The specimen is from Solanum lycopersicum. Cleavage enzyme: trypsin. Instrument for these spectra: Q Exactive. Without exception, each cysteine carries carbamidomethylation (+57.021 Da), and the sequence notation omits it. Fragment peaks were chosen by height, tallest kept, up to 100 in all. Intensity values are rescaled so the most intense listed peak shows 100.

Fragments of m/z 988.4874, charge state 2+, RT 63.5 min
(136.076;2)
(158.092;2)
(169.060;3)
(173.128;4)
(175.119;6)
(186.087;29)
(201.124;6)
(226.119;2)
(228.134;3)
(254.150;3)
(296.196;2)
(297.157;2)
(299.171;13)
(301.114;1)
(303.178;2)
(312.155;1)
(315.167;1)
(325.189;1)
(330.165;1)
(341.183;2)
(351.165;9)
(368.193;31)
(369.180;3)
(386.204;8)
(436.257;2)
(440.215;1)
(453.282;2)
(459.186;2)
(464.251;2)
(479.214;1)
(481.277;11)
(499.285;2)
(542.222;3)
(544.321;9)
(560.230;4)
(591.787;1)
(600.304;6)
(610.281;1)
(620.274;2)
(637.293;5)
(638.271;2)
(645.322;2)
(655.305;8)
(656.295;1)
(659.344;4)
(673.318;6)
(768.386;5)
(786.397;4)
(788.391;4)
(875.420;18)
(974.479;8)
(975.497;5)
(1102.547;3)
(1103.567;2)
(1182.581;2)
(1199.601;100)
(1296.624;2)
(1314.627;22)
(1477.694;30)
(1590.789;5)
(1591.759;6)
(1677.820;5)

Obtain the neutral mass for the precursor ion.
1974.960 Da, from (m/z − 1.00728) × 2.

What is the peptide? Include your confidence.
ANLSIYDPQVSEDQIQR, probability 99%

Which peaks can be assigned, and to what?
1199.601 y10, 368.193 b4-18, 1477.694 y12, 186.087 b2, 1314.627 y11, 875.420 y7, 299.171 b3, 481.277 b5-18, 544.321 y4, 386.204 b4, 974.479 y8, 201.124 int. LS, 175.119 y1, 600.304 y10^2, 1677.820 y14, 1590.789 y13, 659.344 y5, 173.128 int. LS-28, 788.391 y6, 228.134 int. NL, 369.180 b4-17, 169.060 b2-17, 1102.547 y9, 297.157 int. NLS-18, 303.178 y2, 1182.581 y10-17, 645.322 b6-17, 136.076 immonium Y, 158.092 a2, 1296.624 y11-18, 226.119 int. PQ, 499.285 b5, 440.215 int. DPQV, 479.214 int. SIYD, 591.787 y10-17^2, 325.189 int. PQV, 315.167 int. NLS